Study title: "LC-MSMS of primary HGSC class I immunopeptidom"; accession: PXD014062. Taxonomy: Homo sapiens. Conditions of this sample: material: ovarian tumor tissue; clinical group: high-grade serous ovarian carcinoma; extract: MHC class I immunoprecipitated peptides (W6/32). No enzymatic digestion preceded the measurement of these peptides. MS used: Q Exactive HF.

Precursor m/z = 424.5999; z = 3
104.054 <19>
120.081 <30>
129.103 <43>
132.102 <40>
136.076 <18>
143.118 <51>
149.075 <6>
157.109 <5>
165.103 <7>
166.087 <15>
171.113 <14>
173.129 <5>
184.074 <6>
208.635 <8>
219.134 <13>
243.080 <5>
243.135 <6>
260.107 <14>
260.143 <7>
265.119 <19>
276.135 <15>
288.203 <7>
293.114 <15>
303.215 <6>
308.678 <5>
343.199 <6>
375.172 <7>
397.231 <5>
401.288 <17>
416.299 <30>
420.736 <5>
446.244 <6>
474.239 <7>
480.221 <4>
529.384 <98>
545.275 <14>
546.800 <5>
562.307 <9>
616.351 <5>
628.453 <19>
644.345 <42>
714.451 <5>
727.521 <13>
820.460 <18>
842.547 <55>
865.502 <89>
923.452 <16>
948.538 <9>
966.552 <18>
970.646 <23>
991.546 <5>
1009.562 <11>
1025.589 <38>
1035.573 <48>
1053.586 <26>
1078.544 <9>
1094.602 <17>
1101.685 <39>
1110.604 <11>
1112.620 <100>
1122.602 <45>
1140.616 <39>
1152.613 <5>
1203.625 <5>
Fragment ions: 303.215 y2, 416.299 y3, 529.384 y4, 628.453 y5, 727.521 y6, 842.547 y7, 970.646 y8, 1101.685 y9, 171.113 b2, 545.275 b5, 644.345 b6, 129.103 y1-H2O, 143.118 a2, 616.351 a6, 343.199 internal KDV, 375.172 internal MKD, 474.239 internal VMKD, 104.054 immonium M
Likeliest peptide: AVMKDVVLIRK
Posterior probability: 0.99
Mods: none
Molecular formula: C57H106N16O14S
Theoretical neutral mass: 1270.7795 Da
Explained intensity: 38%
Organism: Homo sapiens